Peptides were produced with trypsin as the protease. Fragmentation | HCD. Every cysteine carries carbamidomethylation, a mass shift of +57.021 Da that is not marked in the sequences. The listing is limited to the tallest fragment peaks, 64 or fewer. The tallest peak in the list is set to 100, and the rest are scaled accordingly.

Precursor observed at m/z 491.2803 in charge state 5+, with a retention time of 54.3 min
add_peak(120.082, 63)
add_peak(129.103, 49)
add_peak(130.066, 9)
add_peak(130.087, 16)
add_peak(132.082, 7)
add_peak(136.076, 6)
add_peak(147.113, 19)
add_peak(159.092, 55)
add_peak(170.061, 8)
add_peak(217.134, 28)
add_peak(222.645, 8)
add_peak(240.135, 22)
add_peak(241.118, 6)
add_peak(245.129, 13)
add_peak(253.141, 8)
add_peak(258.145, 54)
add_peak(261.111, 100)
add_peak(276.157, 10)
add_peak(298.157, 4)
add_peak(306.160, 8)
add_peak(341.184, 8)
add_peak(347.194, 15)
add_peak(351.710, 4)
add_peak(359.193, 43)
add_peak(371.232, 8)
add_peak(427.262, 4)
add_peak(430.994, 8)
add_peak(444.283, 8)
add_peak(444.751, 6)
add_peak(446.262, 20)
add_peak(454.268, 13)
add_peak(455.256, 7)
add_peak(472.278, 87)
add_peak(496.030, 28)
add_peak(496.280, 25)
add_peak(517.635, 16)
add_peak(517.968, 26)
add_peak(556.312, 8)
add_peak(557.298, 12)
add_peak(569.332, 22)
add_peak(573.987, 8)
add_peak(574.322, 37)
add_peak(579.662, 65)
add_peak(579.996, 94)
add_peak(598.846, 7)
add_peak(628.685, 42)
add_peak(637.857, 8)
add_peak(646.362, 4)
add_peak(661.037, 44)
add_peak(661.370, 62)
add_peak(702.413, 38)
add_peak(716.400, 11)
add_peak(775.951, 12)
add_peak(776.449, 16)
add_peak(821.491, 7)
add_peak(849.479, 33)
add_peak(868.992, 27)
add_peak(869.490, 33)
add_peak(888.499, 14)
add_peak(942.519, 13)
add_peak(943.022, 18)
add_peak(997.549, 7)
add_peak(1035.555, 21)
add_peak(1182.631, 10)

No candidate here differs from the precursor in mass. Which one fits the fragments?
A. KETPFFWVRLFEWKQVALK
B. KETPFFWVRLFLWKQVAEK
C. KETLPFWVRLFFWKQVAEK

Which one? C, KETLPFWVRLFFWKQVAEK.

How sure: secure, 99%
Assignments: 579.996 = y13 3+ isotope; 472.278 = b4; 579.662 = y13 3+; 120.082 = imm(F); 661.370 = y15 3+ isotope; 159.092 = imm(W); 258.145 = b2; 129.103 = y1-H2O; 661.037 = y15 3+; 359.193 = b3; 628.685 = y14 3+; 702.413 = y6; 574.322 = y5; 869.490 = y13 2+ isotope; 217.134 = int PF-CO; 868.992 = y13 2+; 517.968 = y12 3+ isotope; 569.332 = b5; 240.135 = b2-H2O; 446.262 = y4; 147.113 = y1; 943.022 = y14 2+ isotope; 130.087 = y1-NH3; 776.449 = y12 2+ isotope; 517.635 = y12 3+; 347.194 = y3; 888.499 = y7; 245.129 = int PF; 942.519 = y14 2+; 454.268 = b4-H2O; 557.298 = y5-NH3; 775.951 = y12 2+; 716.400 = b6; 1182.631 = y9; 276.157 = y2; 130.066 = y2-NH3 2+; 341.184 = b3-H2O; 444.283 = a4; 556.312 = y5-H2O; 455.256 = b4-NH3; 444.751 = y7 2+; 241.118 = b2-NH3; 351.710 = y6 2+